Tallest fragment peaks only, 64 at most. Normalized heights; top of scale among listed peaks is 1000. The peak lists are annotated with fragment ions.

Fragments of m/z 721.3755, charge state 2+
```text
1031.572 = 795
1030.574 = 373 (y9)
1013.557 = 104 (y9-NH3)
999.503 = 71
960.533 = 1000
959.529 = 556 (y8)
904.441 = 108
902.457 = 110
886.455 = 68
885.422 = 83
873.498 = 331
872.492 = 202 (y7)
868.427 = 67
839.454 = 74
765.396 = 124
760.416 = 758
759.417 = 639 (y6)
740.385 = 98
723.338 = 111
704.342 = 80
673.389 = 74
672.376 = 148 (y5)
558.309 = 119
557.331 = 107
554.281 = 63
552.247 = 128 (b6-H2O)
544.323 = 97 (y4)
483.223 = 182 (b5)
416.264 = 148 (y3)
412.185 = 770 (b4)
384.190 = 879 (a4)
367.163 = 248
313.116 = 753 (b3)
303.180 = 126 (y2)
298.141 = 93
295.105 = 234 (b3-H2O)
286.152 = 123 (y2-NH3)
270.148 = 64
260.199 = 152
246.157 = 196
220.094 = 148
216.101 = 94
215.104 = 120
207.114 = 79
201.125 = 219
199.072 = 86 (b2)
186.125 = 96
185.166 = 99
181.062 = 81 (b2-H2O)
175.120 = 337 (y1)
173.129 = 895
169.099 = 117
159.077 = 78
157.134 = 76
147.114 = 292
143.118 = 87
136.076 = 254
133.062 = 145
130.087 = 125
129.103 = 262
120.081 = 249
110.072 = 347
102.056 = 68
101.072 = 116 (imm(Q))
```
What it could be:
- [Gln->pyro-Glu]-QSNVASISQQLQR (0.99)
Mods: cyclisation to pyroglutamate on the N-terminus
Elemental formula: C59H100N20O22
Theoretical neutral mass: 1440.7321 Da
Matched intensity: 41%
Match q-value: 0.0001
Protein: Tyrosine--tRNA ligase, mitochondrial (MSY1, P48527)
Protein's organism: Saccharomyces cerevisiae

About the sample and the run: Sample origin: Saccharomyces cerevisiae. The sample: material: mitochondria; genotype: fmp40 deletion; method: Orbitrap Exploris 480, DDA positive mode. Proteolysis: trypsin. Fragmentation was done with HCD.